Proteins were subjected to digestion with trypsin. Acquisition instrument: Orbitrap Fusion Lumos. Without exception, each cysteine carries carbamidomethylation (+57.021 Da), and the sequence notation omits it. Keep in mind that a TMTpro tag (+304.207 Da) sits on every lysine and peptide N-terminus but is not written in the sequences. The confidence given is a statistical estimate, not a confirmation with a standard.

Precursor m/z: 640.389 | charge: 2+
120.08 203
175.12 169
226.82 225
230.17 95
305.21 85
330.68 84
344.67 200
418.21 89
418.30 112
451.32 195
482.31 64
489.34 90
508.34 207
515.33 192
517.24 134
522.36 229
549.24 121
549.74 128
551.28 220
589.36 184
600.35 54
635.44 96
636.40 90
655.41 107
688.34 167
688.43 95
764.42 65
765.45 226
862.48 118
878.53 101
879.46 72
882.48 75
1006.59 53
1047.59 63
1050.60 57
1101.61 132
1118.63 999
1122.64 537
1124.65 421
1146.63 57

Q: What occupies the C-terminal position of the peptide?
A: Arginine, i.e. R.

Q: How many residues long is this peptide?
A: 8 residues.

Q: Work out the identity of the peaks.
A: y1 = 175.12, y4 = 515.33, y7 = 862.48, b1 = 418.30, b2 = 489.34, b3 = 636.40, b4 = 765.45, b5 = 878.53, b6 = 1006.59, Imm-F = 120.08, whole tag = 305.21

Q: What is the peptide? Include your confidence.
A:
1) LAFELQVR - 99%

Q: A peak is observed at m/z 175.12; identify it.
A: For m/z 175.12, the assignment is y1: the last residue (R), charge 1+.

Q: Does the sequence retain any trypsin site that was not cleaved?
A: No site was missed.